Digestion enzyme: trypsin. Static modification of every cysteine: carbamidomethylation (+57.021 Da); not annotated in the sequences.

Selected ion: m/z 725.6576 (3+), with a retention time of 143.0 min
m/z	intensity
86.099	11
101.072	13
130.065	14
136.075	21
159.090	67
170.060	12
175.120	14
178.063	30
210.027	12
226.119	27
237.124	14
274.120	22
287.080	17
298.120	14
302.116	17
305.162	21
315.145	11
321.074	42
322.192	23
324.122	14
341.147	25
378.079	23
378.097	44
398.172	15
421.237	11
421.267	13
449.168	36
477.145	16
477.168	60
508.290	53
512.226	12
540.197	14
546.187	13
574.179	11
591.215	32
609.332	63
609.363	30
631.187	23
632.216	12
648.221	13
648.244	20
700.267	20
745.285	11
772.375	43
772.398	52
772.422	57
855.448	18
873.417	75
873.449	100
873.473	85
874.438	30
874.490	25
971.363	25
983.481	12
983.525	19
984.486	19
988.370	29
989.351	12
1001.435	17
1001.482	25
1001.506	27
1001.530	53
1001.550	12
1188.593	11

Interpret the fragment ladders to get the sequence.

The precursor is at m/z 725.6576, its charge is 3+, and its neutral mass is 2173.951 Da.

y series (read from the C-terminus; start 19.018, water plus a proton):
y1 175.120: +156.102 = R
y2 322.192: +147.072 = F
y3 421.267: +99.075 = V
y4 508.290: +87.023 = S
y5 609.332: +101.042 = T
y6 772.398: +163.066 = Y
y7 873.449: +101.051 = T
y8 1001.506: +128.057 = Q
Last y ion to whole peptide (MH+): 1173.45 = an unread stretch

From a start of one proton (1.007), the b ions read from the N-terminal end:
b2 321.074: +320.067 = perhaps C(+57.02) + C(+57.02)
b3 378.097: +57.023 = G
b4 477.168: +99.071 = V
b5 591.215: +114.047 = N
b6 648.221: +57.006 = G
b7 745.285: +97.064 = P
b9 988.370: +243.085 = a gap consistent with D + Q, or E + N, or G + W

Joining the ladders at b 988.370 and y 1001.506: 186.09 = W

From these steps alone: <320.067>GVNGP<243.085>WQTYTSVFR.

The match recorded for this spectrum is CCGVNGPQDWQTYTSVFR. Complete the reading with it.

320.067 = C[+57.0215]C[+57.0215] (calculated 320.061)
243.085 = QD (calculated 243.086)
Calculated mass 2173.931 Da; observed 2173.951 Da.

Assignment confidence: 0.99
Fragment assignments: [(175.120, "y1"), (322.192, "y2"), (421.267, "y3"), (508.290, "y4"), (609.332, "y5"), (305.162, "y5²⁺"), (772.398, "y6"), (873.449, "y7"), (1001.506, "y8"), (321.074, "b2"), (378.097, "b3"), (477.168, "b4"), (591.215, "b5"), (648.221, "b6"), (745.285, "b7"), (988.370, "b9"), (855.448, "y7-H2O"), (983.481, "y8-H2O"), (984.486, "y8-NH3"), (574.179, "b5-NH3"), (631.187, "b6-NH3"), (971.363, "b9-NH3"), (449.168, "a4"), (226.119, "internal-PQ"), (274.120, "internal-DW-CO"), (302.116, "internal-DW"), (315.145, "internal-WQ"), (341.147, "internal-PQD"), (398.172, "internal-GPQD"), (101.072, "immonium Q"), (136.075, "immonium Y"), (159.090, "immonium W"), (874.438, "y7 M+1")]